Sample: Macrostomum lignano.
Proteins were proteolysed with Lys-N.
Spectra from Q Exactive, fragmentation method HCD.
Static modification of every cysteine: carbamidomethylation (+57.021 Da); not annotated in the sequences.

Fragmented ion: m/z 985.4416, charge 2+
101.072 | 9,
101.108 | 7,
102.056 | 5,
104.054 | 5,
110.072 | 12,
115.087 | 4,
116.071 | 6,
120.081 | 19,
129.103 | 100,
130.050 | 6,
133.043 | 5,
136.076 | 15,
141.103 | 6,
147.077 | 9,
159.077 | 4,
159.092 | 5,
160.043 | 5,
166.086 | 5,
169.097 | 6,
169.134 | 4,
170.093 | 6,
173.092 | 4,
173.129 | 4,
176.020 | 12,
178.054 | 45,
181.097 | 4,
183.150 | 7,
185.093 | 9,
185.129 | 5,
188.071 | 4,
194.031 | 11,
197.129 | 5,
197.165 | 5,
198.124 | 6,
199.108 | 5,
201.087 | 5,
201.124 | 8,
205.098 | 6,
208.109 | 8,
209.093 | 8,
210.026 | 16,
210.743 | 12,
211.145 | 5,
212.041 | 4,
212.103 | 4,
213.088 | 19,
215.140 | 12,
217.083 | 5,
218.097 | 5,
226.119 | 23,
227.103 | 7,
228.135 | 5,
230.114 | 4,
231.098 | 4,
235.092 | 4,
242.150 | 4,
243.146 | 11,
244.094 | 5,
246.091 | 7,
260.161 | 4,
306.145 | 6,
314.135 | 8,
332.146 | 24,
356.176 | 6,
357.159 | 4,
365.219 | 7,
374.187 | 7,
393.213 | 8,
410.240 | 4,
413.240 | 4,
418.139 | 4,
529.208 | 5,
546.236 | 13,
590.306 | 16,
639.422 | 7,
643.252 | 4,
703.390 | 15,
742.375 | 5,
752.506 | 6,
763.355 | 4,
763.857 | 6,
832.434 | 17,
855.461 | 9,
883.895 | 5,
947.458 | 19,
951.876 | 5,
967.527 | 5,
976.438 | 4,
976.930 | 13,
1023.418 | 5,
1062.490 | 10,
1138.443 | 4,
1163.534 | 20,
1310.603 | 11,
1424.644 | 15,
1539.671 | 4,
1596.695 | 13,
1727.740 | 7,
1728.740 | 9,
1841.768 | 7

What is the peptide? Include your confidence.
KNMGDNFTDDEIRQTW (99%)

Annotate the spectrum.
| m/z | ion |
|---|---|
| 101.072 | imm. Q |
| 101.108 | a1 |
| 102.056 | imm. E |
| 104.054 | imm. M |
| 120.081 | imm. F |
| 159.092 | imm. W |
| 205.098 | y1 |
| 226.119 | b2-17 |
| 243.146 | b2 |
| 306.145 | y2 |
| 356.176 | b3-18 |
| 357.159 | b3-17 |
| 374.187 | b3 |
| 418.139 | internal NMGD |
| 529.208 | b5-17 |
| 546.236 | b5 |
| 590.306 | y4 |
| 643.252 | b6-17 |
| 703.390 | y5 |
| 832.434 | y6 |
| 947.458 | y7 |
| 976.438 | precursor-18^2+ |
| 976.930 | precursor-17^2+ |
| 1023.418 | b9 |
| 1062.490 | y8 |
| 1138.443 | b10 |
| 1163.534 | y9 |
| 1310.603 | y10 |
| 1424.644 | y11 |
| 1539.671 | y12 |
| 1596.695 | y13 |
| 1727.740 | y14 |
| 1728.740 | y14 iso1 |
| 1841.768 | y15 |